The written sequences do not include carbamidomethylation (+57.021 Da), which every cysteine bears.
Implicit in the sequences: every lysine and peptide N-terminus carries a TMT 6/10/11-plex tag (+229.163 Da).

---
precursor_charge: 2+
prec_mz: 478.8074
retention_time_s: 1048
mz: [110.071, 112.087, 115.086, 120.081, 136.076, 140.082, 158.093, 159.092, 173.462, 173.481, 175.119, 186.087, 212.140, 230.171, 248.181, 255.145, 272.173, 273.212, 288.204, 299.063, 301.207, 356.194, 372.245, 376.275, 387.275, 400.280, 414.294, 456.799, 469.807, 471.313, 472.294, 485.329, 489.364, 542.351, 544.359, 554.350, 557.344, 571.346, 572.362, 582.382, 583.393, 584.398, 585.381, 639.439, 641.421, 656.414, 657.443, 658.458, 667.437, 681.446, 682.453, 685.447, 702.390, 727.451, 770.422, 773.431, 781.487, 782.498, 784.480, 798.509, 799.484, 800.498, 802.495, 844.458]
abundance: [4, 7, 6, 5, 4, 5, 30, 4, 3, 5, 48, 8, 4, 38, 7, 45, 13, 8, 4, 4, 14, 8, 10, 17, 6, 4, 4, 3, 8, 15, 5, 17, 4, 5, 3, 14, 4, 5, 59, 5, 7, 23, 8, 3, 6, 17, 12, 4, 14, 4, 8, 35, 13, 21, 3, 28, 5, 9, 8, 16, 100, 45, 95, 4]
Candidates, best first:
- AALSLPR, 99%
Mods: only the fixed ones | Molecular formula: C40[13C]4H78N11[15N]O11 | Theoretical neutral mass: 955.6018 Da | Share of listed intensity explained: 41% | Bonds covered: 6 of 6 | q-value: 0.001 | Protein: Peptidase M43 pregnancy-associated plasma-A domain-containing protein (CHLRE_01g051300v5, A0A2K3E848)
Peak identities:
y1	175.119
y2	272.173
y4	472.294
y6	656.414
b1	301.207
b2	372.245
b3	485.329
b4	572.362
b5	685.447
b6	782.498
y1-NH3	158.093
y2-NH3	255.145
b4-H2O	554.350
b5-H2O	667.437
a1	273.212
parent-H2O++	469.807
imm R-NH3	112.087
whole tag	230.171

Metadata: Source species: Chlamydomonas reinhardtii. Sample conditions: material: extracellular vesicles from culture medium. Peptides were generated by digestion with trypsin. For these measurements the instrument was Orbitrap Fusion and fragmentation was done by HCD.